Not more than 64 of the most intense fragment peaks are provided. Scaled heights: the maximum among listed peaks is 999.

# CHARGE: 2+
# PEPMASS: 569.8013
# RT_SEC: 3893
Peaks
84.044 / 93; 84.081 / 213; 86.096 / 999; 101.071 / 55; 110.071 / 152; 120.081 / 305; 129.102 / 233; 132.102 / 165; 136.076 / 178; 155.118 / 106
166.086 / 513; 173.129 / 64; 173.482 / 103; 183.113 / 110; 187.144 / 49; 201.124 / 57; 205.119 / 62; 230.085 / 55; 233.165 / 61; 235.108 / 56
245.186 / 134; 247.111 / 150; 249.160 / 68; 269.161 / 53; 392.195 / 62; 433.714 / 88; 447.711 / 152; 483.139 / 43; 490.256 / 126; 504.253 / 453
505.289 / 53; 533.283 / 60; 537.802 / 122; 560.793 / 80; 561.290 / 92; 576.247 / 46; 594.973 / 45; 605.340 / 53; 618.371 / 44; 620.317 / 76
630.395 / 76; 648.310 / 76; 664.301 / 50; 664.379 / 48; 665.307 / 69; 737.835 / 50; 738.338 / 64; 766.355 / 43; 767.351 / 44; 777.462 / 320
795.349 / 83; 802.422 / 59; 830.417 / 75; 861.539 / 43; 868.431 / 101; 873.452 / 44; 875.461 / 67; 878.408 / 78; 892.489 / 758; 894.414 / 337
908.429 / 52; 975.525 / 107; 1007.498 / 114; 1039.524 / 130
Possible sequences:
1. VM[+15.9949]DFRTQLI (99%)
Mods: oxidation on M2; Chemical formula: C50H83N13O15S; Theoretical neutral mass: 1137.5852 Da; Error: +2.5 ppm; Explained intensity: 59%; Bond coverage: 8 of 8; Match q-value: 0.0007; From protein: Glutathione S-transferase Mu 3 (GSTM3, P21266); Residues: 108-116; Organism: Homo sapiens; Neutral mass: 1137.588 Da
What each peak is: y1 +I = 132.102; y2 +L = 245.186; y5 +RTQ = 630.395; y6 +F = 777.462; y7 +D = 892.489; y8 +M[+15.9949] = 1039.524; b2 +VM[+15.9949] = 247.111; b5 +DFR = 665.307; b6 +T = 766.355; b7 +Q = 894.414; b7^2+ = 447.711; b8 +L = 1007.498; b8^2+ = 504.253; y7-17 = 875.461; y8-64 = 975.525; b2-64 = 183.113; b7-64 = 830.417; parent-64^2+ = 537.802; parent-18^2+ = 560.793; parent-17^2+ = 561.290; FRTQ internal = 533.283; imm Q-17 = 84.044; imm L/I = 86.096; imm Q = 101.071; imm F = 120.081

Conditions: The analysed material came from Homo sapiens. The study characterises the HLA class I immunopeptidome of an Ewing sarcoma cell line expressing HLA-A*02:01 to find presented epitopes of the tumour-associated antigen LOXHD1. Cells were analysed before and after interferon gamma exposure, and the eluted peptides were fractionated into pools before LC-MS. Peptides analyzed as is, no protease digest. Acquisition details: instrument Orbitrap Fusion, fragmentation HCD.